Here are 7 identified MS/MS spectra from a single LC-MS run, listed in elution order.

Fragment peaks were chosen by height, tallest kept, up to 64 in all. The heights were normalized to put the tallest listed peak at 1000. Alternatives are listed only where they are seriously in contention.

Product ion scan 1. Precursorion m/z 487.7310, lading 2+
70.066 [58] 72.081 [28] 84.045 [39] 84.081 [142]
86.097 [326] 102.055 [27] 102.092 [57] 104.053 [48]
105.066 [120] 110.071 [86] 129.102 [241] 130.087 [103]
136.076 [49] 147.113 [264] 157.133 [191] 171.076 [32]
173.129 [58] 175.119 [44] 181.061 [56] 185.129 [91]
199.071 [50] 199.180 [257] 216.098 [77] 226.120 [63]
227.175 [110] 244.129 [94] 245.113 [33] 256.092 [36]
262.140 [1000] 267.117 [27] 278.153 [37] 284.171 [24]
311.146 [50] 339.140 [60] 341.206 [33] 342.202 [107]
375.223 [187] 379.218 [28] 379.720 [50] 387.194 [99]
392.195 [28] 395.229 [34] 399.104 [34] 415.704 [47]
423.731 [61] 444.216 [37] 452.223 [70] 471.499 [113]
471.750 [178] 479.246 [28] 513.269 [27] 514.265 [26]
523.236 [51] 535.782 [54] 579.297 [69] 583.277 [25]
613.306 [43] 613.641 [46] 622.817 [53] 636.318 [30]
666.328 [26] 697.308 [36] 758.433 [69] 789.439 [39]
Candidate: SGGHLMNMK - 0.99
Calculated monoisotopic mass: 973.4474 Da | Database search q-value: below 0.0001
Fragment assignments:
m/z 86.097: L/I immonium
m/z 147.113: y1
m/z 129.102: y1-18
m/z 84.081: K-17 immonium
m/z 130.087: y1-17
m/z 387.194: y6(2+)
m/z 110.071: H immonium
m/z 452.223: b5
m/z 339.140: b4
m/z 523.236: y4
m/z 311.146: a4
m/z 104.053: M immonium
m/z 415.704: y7(2+)
m/z 444.216: y8(2+)
m/z 278.153: y2
m/z 697.308: b7
m/z 636.318: y5
m/z 392.195: y3

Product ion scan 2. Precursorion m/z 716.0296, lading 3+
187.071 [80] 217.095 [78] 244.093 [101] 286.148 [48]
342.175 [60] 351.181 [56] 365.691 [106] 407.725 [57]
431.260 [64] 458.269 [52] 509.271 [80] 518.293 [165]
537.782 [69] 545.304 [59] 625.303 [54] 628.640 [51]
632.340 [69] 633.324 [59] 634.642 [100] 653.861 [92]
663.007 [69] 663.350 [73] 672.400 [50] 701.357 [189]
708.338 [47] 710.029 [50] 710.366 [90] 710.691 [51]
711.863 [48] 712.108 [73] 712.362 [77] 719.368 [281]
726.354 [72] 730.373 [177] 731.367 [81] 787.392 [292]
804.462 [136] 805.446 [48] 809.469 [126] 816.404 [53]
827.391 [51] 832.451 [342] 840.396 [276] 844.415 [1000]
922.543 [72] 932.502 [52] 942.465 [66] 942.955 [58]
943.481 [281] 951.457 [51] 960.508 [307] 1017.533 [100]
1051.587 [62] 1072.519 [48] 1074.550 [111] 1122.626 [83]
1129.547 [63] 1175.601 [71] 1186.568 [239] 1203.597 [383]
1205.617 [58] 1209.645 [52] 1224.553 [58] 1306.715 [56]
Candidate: RSLTSSSLQGGEVGGPDSGNLK - 0.99
Calculated monoisotopic mass: 2145.0662 Da | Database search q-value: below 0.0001
Fragment assignments:
m/z 844.415: y9
m/z 1203.597: b12
m/z 832.451: b8
m/z 960.508: b9
m/z 787.392: y8
m/z 719.368: b7
m/z 943.481: y10
m/z 1186.568: y13
m/z 701.357: b7-18
m/z 730.373: y7
m/z 518.293: y5
m/z 804.462: a8
m/z 1074.550: b11
m/z 365.691: y7(2+)
m/z 244.093: GGE internal
m/z 1017.533: b10
m/z 710.366: precursor-18(3+)+i
m/z 509.271: b10(2+)
m/z 187.071: GE internal
m/z 712.362: y7-18
m/z 1175.601: a12
m/z 632.340: b6
m/z 537.782: b11(2+)
m/z 431.260: y4
m/z 1129.547: y12
m/z 545.304: b5
m/z 633.324: y6
m/z 407.725: b8-18(2+)
m/z 351.181: b7-18(2+)
m/z 458.269: b4
m/z 827.391: y9-17
m/z 710.029: precursor-18(3+)
m/z 1072.519: y11

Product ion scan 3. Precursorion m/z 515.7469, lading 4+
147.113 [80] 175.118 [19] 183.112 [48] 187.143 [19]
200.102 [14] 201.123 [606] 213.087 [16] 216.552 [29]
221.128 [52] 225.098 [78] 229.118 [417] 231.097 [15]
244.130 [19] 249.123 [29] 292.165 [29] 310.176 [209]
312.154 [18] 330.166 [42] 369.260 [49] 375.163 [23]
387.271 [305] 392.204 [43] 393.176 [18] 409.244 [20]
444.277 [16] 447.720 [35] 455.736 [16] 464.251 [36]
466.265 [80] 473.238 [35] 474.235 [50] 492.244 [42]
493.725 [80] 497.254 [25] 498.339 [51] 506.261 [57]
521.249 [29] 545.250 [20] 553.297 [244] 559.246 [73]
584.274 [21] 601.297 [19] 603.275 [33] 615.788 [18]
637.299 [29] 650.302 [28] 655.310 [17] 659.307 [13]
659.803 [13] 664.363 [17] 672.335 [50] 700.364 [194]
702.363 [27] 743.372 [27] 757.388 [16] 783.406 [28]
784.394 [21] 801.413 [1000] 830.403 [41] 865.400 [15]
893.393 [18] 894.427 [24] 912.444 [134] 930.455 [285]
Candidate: SHSGEFRQGMISAAQYYK - 0.99
Calculated monoisotopic mass: 2058.9582 Da | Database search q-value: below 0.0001
Fragment assignments:
m/z 310.176: y2
m/z 493.725: b9(2+)
m/z 147.113: y1
m/z 225.098: b2
m/z 559.246: b10(2+)
m/z 672.335: y5
m/z 830.403: y7
m/z 473.238: y3
m/z 292.165: y2-18
m/z 650.302: b12-18(2+)
m/z 743.372: y6
m/z 584.274: b16(3+)
m/z 601.297: y4
m/z 615.788: b11(2+)
m/z 655.310: y5-17
m/z 659.803: b12(2+)+i
m/z 659.307: b12(2+)
Likely interfering peptide: VETFSGVYK, charge 2, m/z 515.27; its peaks: b2 229.118, b3 330.166, y3 409.244, y4 466.265, y5 553.297, y6 700.364, y7 801.413, y8 930.455

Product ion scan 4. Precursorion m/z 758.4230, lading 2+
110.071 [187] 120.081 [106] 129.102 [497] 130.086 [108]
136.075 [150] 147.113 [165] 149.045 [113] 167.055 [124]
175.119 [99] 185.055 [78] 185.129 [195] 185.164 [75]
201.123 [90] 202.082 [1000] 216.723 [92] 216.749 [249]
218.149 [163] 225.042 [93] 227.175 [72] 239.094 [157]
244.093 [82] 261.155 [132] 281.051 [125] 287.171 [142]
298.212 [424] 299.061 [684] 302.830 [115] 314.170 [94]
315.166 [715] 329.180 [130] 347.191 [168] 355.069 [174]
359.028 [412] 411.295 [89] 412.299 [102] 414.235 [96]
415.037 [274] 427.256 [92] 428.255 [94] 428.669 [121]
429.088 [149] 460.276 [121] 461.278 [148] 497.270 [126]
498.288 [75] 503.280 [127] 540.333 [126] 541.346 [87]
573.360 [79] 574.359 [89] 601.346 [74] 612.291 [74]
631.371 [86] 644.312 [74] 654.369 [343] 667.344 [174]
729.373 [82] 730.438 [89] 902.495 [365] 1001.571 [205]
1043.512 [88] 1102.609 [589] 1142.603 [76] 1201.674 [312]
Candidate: SNIVTVGDVKEINK - 0.99
Calculated monoisotopic mass: 1514.8304 Da | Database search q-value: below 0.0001
Fragment assignments:
m/z 202.082: b2
m/z 315.166: b3
m/z 1102.609: y10
m/z 129.102: y1-18
m/z 902.495: y8
m/z 1201.674: y11
m/z 1001.571: y9
m/z 147.113: y1
m/z 287.171: a3
m/z 261.155: y2
m/z 503.280: y4
m/z 497.270: b5-18
m/z 130.086: y1-17
m/z 414.235: b4
m/z 730.438: y6
m/z 631.371: y5
m/z 185.055: b2-17
m/z 1142.603: b11
m/z 601.346: y11(2+)

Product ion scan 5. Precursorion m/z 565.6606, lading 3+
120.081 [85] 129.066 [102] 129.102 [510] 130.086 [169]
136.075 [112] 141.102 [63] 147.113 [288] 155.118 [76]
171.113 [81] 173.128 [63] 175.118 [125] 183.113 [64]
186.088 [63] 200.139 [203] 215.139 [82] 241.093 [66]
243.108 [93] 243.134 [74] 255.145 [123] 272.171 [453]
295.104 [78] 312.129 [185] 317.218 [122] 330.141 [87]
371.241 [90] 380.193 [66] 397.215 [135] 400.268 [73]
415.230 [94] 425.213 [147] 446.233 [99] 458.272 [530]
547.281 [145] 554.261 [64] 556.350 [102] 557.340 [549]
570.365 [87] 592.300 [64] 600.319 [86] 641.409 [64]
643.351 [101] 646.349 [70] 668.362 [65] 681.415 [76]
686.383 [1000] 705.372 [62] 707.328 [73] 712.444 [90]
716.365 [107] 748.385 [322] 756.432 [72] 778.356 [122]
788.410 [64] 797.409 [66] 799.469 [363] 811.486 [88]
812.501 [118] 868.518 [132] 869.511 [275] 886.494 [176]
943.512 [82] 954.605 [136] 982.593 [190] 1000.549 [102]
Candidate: QRDANLTALAAIGPRK - 0.90
Calculated monoisotopic mass: 1693.9588 Da | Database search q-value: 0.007
Fragment assignments:
m/z 129.102: y1-18
m/z 147.113: y1
m/z 130.086: y1-17
m/z 712.444: y7
m/z 570.365: y5
m/z 400.268: y3
m/z 641.409: y6
Likely interfering peptide: AGGGSIEVSVPR, charge 2, m/z 564.80; its peaks: b2 129.066, y1 175.118, b3 186.088, b4 243.108, y2 272.171, b5 330.141, y3 371.241, y4 458.272, y5 557.340, y6 686.383, y7 799.469, y8 886.494

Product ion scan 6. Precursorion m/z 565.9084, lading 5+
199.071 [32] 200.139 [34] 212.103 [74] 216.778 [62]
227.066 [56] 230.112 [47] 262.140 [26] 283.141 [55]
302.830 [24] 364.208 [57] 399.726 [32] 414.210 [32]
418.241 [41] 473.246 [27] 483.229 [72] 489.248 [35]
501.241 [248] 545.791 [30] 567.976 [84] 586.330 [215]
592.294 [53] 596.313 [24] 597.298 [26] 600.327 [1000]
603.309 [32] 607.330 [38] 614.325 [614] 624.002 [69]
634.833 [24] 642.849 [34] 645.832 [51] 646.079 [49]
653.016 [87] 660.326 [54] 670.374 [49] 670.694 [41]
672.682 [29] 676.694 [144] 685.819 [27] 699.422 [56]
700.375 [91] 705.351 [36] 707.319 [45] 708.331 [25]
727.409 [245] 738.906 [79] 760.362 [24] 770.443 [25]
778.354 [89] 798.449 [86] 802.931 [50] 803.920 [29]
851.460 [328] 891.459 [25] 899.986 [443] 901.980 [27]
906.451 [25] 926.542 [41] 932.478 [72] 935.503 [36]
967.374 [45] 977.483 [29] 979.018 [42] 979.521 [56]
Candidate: RGAESILAASAPPQHQERPGAVAIGSVR - 0.99
Calculated monoisotopic mass: 2824.5056 Da | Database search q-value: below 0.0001
Fragment assignments:
m/z 600.327: y17(3+)
m/z 614.325: b6
m/z 899.986: y17(2+)
m/z 851.460: y16(2+)
m/z 501.241: b5
m/z 727.409: b7
m/z 586.330: a6
m/z 676.694: y20(3+)
m/z 700.375: y21(3+)
m/z 653.016: y19(3+)
m/z 798.449: b8
m/z 567.976: y16(3+)
m/z 738.906: y14(2+)
m/z 212.103: AAS-18 internal
m/z 483.229: b5-18
m/z 624.002: y18(3+)
m/z 364.208: b7(2+)
m/z 979.521: y19(2+)+i
m/z 802.931: y15(2+)
m/z 670.374: y13(2+)
m/z 230.112: AAS internal
m/z 979.018: y19(2+)
m/z 418.241: y4
m/z 926.542: y10
m/z 935.503: y18(2+)
m/z 414.210: b4
m/z 399.726: b8(2+)
m/z 473.246: a5
m/z 597.298: b6-17
m/z 596.313: b6-18

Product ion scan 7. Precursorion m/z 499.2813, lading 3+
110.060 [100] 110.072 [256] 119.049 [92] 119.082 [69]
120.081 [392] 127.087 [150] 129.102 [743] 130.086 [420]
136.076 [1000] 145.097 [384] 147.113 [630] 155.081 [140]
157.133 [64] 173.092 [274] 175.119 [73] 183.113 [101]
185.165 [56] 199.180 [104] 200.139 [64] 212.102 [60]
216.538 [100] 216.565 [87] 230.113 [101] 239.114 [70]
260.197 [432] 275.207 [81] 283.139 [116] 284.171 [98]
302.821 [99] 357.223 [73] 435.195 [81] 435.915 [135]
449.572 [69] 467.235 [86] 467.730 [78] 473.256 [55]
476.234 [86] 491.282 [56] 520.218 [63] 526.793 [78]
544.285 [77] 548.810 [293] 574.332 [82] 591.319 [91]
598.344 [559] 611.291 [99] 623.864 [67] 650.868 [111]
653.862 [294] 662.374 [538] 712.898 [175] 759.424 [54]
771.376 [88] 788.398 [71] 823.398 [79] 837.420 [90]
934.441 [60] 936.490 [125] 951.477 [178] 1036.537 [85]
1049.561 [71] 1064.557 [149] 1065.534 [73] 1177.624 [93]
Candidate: ATQVFREQYILK - 0.99
Calculated monoisotopic mass: 1494.8195 Da | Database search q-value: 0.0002
Fragment assignments:
m/z 136.076: Y immonium
m/z 129.102: y1-18
m/z 147.113: y1
m/z 598.344: y9(2+)
m/z 662.374: y10(2+)
m/z 260.197: y2
m/z 130.086: y1-17
m/z 120.081: F immonium
m/z 145.097: a2
m/z 653.862: y10-17(2+)
m/z 548.810: y8(2+)
m/z 173.092: b2
m/z 712.898: y11(2+)
m/z 155.081: b2-18
m/z 283.139: b3-18
m/z 230.113: TQ internal
m/z 212.102: TQ-18 internal

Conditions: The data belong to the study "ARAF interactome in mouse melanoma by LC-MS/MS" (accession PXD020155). The sample originates from Mus musculus. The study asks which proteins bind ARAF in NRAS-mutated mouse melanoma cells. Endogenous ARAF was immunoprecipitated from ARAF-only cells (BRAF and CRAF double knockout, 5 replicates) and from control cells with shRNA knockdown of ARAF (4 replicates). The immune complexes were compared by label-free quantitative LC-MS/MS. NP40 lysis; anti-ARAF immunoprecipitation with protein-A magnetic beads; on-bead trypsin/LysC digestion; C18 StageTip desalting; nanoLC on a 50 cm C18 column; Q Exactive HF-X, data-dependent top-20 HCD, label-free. Recorded for this sample: strain: NRAS-mutated mouse melanoma cells; material: cultured melanoma cells; medium: HAM F-12 with 10% fetal bovine serum; extract: anti-ARAF immunoprecipitation, on-bead tryptic digest. Enzyme used for proteolysis: trypsin. Recorded with HCD fragmentation (instrument: Q Exactive HF-X).